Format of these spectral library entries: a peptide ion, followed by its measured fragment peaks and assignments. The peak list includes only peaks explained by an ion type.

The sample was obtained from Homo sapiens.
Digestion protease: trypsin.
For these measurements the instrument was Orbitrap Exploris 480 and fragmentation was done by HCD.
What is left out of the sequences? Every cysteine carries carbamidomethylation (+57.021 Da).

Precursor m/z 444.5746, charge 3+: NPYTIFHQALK
120.081 100 F immonium
129.102 83 y1-H2O
130.086 69 y1-NH3
136.076 75 Y immonium
147.113 65 y1
184.108 12 a2
195.077 12 b2-NH3
260.197 17 y2
298.679 16 y5^2
331.235 14 y3
372.214 42 y6^2
428.756 24 y7^2
442.271 18 y4-NH3
450.249 11 internal HQAL
459.294 24 y4
479.280 34 y8^2
596.348 42 y5
743.422 75 y6
856.500 16 y7
Estimated confidence: confident, 99%

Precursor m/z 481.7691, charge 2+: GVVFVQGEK
120.081 19 F immonium
129.102 100 a2
130.087 5 y1-NH3
147.113 11 y1
157.097 34 b2
186.088 3 internal QG
219.149 28 internal VF-CO
228.134 5 internal VQ
247.144 16 internal VF
256.165 14 b3
258.144 2 y2-H2O
276.156 2 y2
285.156 3 internal VQG
315.130 5 internal QGE
333.177 20 y3
346.213 3 internal VVF
375.203 3 internal FVQ
414.199 2 internal VQGE
432.222 2 internal FVQG
443.223 8 y4-H2O
444.209 16 y4-NH3
461.236 17 y4
560.303 44 y5
690.348 2 y6-NH3
707.371 61 y6
806.440 32 y7
Estimated confidence: confident, 99%

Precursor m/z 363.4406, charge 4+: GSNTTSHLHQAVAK
127.050 6 b2-H2O
129.102 100 y1-H2O
130.085 31 y1-NH3
145.061 18 b2
147.112 33 y1
218.149 26 y2
317.218 9 y3
383.731 9 y7^2
495.778 17 y9^2
516.313 8 y5
546.300 11 y10^2
653.370 17 y6
766.450 7 y7
Estimated confidence: confident, 99%

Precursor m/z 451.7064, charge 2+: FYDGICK
120.081 100 F immonium
129.102 17 y1-H2O
130.086 4 y1-NH3
133.043 9 C(cam) immonium
136.076 58 Y immonium
143.118 4 internal GI-CO
147.113 7 y1
171.113 1 internal GI
279.097 1 internal YD
283.144 28 a2
286.139 6 internal DGI
289.131 4 y2-H2O
307.144 35 y2
311.139 1 b2
336.120 4 internal YDG
420.230 3 y3
446.171 2 internal DGIC
477.249 13 y4
574.268 2 y5-H2O
592.275 26 y5
755.337 14 y6
Estimated confidence: confident, 99%

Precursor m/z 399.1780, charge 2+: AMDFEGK
120.081 74 F immonium
129.102 47 y1-H2O
130.086 19 y1-NH3
147.112 23 y1
175.089 98 a2
176.095 12 a2 M+1
203.084 24 b2
204.134 84 y2
235.107 39 internal DF-CO
263.102 26 internal DF
315.166 28 y3-H2O
333.174 29 y3
480.243 43 y4
595.270 100 y5
726.313 18 y6
Estimated confidence: confident, 99%